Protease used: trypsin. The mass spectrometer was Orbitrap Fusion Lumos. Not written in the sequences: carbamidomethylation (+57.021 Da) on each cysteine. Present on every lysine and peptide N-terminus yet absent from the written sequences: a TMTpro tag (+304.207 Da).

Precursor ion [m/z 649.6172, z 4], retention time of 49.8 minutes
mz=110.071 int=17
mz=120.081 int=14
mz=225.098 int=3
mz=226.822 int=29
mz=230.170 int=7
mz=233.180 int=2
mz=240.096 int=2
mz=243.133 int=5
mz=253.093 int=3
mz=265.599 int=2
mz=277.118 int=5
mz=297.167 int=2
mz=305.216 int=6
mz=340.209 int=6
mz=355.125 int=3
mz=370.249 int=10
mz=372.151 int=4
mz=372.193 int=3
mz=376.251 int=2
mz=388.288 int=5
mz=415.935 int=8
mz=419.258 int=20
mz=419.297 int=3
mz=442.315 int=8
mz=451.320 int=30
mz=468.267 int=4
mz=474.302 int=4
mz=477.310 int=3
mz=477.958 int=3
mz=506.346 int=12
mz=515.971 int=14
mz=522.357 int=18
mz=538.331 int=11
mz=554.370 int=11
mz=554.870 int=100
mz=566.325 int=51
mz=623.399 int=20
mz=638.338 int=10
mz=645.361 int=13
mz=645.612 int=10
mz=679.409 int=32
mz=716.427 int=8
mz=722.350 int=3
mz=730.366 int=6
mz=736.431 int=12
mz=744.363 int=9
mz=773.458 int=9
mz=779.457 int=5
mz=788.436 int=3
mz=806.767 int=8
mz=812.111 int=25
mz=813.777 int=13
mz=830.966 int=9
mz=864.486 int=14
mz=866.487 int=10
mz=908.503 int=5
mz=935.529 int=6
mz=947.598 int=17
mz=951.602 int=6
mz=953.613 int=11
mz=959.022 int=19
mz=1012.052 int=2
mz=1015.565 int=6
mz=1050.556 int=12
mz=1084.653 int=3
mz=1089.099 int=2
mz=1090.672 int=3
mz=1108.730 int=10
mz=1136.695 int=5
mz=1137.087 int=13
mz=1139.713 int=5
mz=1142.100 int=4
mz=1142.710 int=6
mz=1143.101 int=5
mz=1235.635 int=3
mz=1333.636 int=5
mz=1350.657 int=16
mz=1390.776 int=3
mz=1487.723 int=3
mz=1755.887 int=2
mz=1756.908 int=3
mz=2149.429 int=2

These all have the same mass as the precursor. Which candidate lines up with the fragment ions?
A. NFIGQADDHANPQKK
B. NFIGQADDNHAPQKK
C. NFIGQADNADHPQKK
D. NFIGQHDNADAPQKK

C - NFIGQADNADHPQKK.

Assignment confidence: near certain
Matched peaks:
554.870  y4++
566.325  b2
679.409  b3
451.320  y1
623.399  y5++
419.258  b1
959.022  y12++
110.071  imm(H)
1350.657  b10
864.486  b5
515.971  y8+++
120.081  imm(F)
645.361  parent-NH3++++
1050.556  b7
736.431  b4
506.346  y3++
538.331  a2
1108.730  y4
370.249  y4+++
645.612  parent-NH3++++ isotope
866.487  y10++
830.966  y9++
744.363  b11++
773.458  y8++
442.315  y2++
716.427  y7++
415.935  y5+++
1015.565  y13++
935.529  b6
305.216  intact tag
1333.636  b10-NH3
372.151  GQAD internal
1235.635  b9
477.958  y7+++
225.098  DH-CO internal
253.093  DH internal
1487.723  b11
1089.099  y14++